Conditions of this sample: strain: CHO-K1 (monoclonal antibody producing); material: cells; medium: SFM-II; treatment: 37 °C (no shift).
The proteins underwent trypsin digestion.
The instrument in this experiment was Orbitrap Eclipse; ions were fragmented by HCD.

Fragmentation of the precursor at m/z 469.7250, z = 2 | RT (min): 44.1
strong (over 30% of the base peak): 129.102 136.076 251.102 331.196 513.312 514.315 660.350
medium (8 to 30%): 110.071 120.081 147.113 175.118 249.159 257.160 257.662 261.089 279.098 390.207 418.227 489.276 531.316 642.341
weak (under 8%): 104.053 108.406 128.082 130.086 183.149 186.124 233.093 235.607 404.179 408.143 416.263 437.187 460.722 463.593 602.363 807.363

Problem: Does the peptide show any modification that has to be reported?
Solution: No modification to report.

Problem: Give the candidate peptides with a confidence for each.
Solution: {"DYELSPSK": "99%"}

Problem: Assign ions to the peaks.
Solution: y1-H2O (129.102); y1-NH3 (130.086); imm Y (136.076); y1 (147.113); a2 (251.102); y5-H2O^2+ (257.160); b2-H2O (261.089); b2 (279.098); y3 (331.196); b3 (408.143); y4 (418.227); prec-H2O^2+ (460.722); y5-H2O (513.312); y5 (531.316); y6-H2O (642.341); y6 (660.350)
Further peaks fit a co-eluting peptide: GHNQPC[+57.0215]LLVGTGR, charge 3, m/z 470.24; its peaks: y1 (175.118); y4 (390.207); b4 (437.187); y5 (489.276); y6 (602.363)